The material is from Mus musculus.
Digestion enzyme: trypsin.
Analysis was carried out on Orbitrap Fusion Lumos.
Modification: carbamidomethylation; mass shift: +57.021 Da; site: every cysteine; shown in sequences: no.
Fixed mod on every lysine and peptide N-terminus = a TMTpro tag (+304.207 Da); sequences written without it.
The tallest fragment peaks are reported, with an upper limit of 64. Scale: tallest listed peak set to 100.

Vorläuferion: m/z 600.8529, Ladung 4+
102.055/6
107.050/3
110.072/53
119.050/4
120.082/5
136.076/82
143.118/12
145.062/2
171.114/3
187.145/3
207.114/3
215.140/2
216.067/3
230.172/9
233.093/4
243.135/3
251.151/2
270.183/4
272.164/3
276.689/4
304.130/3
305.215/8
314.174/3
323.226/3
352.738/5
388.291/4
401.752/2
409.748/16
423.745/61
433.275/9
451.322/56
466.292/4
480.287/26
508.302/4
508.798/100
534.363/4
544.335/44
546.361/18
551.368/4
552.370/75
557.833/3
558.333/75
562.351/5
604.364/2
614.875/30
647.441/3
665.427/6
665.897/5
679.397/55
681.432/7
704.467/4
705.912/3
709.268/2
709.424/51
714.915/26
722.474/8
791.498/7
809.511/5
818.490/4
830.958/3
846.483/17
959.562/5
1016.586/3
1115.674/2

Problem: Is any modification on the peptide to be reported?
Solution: No, none.

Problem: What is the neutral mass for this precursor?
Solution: Take the m/z, subtract 1.00728, multiply what remains by 4, and you get 2399.382 Da.

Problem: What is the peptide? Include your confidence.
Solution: QLYHLGVIEAYSGLTK
Probability correct: 0.99

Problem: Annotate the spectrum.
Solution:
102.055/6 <immonium E>
107.050/3 <none>
110.072/53 <immonium H>
119.050/4 <none>
120.082/5 <none>
136.076/82 <immonium Y>
143.118/12 <internal LG-CO>
145.062/2 <internal SG>
171.114/3 <internal LG>
187.145/3 <internal LT-CO>
207.114/3 <none>
215.140/2 <internal LT>
216.067/3 <none>
230.172/9 <none>
233.093/4 <none>
243.135/3 <internal IE>
251.151/2 <internal HL>
270.183/4 <internal LGV>
272.164/3 <internal GLT>
276.689/4 <y2 2+>
304.130/3 <none>
305.215/8 <intact tag>
314.174/3 <internal IEA>
323.226/3 <none>
352.738/5 <y4-H2O 2+>
388.291/4 <none>
401.752/2 <none>
409.748/16 <none>
423.745/61 <b4 2+>
433.275/9 <b1>
451.322/56 <y1>
466.292/4 <none>
480.287/26 <b5 2+>
508.302/4 <none>
508.798/100 <b6 2+>
534.363/4 <y2-H2O>
544.335/44 <none>
546.361/18 <b2>
551.368/4 <none>
552.370/75 <y2>
557.833/3 <none>
558.333/75 <b7 2+>
562.351/5 <none>
604.364/2 <none>
614.875/30 <b8 2+>
647.441/3 <y3-H2O>
665.427/6 <none>
665.897/5 <none>
679.397/55 <b9 2+>
681.432/7 <a3>
704.467/4 <y4-H2O>
705.912/3 <b10-H2O 2+>
709.268/2 <none>
709.424/51 <b3>
714.915/26 <b10 2+>
722.474/8 <y4>
791.498/7 <y5-H2O>
809.511/5 <y5>
818.490/4 <a4>
830.958/3 <b12-H2O 2+>
846.483/17 <b4>
959.562/5 <b5>
1016.586/3 <b6>
1115.674/2 <none>

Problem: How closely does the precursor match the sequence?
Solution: The theoretical value, m/z 600.8500, yields a relative error of +4.8 ppm.